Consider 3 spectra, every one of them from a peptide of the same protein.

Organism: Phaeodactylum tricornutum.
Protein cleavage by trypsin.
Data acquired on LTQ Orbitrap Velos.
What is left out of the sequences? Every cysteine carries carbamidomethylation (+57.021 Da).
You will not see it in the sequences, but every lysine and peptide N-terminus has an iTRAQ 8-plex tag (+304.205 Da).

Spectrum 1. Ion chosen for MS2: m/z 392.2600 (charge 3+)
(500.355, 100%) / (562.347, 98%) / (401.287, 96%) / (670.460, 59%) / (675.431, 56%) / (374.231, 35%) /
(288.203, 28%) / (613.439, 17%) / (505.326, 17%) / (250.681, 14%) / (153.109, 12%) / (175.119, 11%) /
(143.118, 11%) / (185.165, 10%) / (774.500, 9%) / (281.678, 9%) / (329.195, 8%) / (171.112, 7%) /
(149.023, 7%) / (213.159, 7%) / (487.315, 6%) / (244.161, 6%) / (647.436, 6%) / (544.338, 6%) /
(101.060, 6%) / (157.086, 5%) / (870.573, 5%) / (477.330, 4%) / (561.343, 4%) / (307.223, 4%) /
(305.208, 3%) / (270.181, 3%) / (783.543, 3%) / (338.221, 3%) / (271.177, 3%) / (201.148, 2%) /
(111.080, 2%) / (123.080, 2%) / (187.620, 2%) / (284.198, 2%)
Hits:
1. SLGLVLIR, probability 90%
Annotated peaks: 143.12 = int. LG-CO, 171.11 = int. LG, 175.12 = y1, 185.17 = int. LV-CO, 201.15 = y3(2+), 213.16 = int. LV, 250.68 = y4(2+), 270.18 = int. GLV, 271.18 = y2-NH3, 284.20 = int. LGL, 288.20 = y2, 307.22 = y5(2+), 401.29 = y3, 477.33 = a2, 487.32 = b2-H2O, 500.36 = y4, 505.33 = b2, 544.34 = b3-H2O, 562.35 = b3, 613.44 = y5, 647.44 = a4, 670.46 = y6, 675.43 = b4, 774.50 = b5, 783.54 = y7

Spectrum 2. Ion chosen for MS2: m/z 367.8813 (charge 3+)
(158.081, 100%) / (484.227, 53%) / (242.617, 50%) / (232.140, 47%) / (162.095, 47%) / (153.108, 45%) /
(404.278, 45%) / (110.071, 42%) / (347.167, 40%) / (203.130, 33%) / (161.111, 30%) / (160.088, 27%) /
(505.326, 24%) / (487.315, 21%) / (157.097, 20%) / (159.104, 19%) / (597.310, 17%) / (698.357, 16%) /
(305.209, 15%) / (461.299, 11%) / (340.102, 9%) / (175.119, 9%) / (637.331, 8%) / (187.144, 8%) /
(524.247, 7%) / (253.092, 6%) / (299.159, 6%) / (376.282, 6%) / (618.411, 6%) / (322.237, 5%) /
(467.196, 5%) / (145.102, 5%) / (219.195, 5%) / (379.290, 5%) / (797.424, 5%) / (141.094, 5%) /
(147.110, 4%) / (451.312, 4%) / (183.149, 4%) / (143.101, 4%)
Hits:
1. VTLHDGR, probability 99%
Annotated peaks: 110.07 = Imm-H, 175.12 = y1, 232.14 = y2, 242.62 = y4(2+), 253.09 = int. HD, 299.16 = y5(2+), 347.17 = y3, 376.28 = a1, 404.28 = b1, 467.20 = y4-NH3, 484.23 = y4, 487.32 = b2-H2O, 505.33 = b2, 597.31 = y5, 618.41 = b3, 698.36 = y6

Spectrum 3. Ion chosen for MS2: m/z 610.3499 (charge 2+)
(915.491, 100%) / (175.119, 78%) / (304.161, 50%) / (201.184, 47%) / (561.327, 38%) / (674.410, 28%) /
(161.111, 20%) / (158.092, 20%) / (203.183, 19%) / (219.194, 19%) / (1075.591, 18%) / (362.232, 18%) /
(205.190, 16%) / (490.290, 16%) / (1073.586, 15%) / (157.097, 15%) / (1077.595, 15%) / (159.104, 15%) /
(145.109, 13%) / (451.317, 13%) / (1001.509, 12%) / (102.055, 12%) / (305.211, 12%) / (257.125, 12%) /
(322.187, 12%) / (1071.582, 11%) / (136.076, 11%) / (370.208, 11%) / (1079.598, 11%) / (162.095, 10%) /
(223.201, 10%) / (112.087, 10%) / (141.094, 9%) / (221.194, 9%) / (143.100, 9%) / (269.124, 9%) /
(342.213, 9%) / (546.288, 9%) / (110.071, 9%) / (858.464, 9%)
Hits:
1. GGAALLEER, probability 99%
Annotated peaks: 102.06 = Imm-E, 112.09 = Imm-R-NH3, 158.09 = y1-NH3, 175.12 = y1, 304.16 = y2, 305.21 = intact tag, 362.23 = b1, 490.29 = b3, 546.29 = y4, 561.33 = b4, 674.41 = b5, 858.46 = y8

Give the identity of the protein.
Sm protein B (PTTT1_LOCUS53492, A0A8J9TGD6).

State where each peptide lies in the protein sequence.
VTLHDGR (18-24), GGAALLEER (54-62), SLGLVLIR (67-74).

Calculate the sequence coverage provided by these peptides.
Of the 164 residues in the protein, the peptides cover 24, or 15%.